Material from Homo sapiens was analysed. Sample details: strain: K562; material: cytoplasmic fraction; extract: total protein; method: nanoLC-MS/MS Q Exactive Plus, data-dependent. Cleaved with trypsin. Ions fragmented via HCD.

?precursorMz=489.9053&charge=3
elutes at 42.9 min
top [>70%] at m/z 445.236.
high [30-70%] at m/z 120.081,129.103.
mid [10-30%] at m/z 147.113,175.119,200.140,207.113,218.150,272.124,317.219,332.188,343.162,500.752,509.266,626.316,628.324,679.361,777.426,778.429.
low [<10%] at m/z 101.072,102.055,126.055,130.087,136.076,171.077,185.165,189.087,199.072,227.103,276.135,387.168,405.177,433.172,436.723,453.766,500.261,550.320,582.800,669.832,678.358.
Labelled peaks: 101.07: Imm-Q, 102.06: a1, 120.08: Imm-F, 175.12: y1, 189.09: a2, 199.07: b2-H2O, 227.10: int. PE, 276.14: int. FQ, 332.19: y6^2, 405.18: int. EAGF, 433.17: b4-H2O, 436.72: y8-NH3^2, 445.24: y8^2, 500.26: y9-H2O^2, 500.75: y9-NH3^2, 509.27: y9^2, 582.80: y10^2, 626.32: y11^2, 669.83: y12^2
Putative IDs: {"ESSFQPEAGFGRR": 0.99}
Chemical formula: C63H94N20O21; Theoretical neutral mass: 1466.6902 Da; Error: +2.6 ppm; Cleavages seen: 7 of 12; Protein: Homeobox protein Hox-B4 (HOXB4, P17483); Residues: 45-57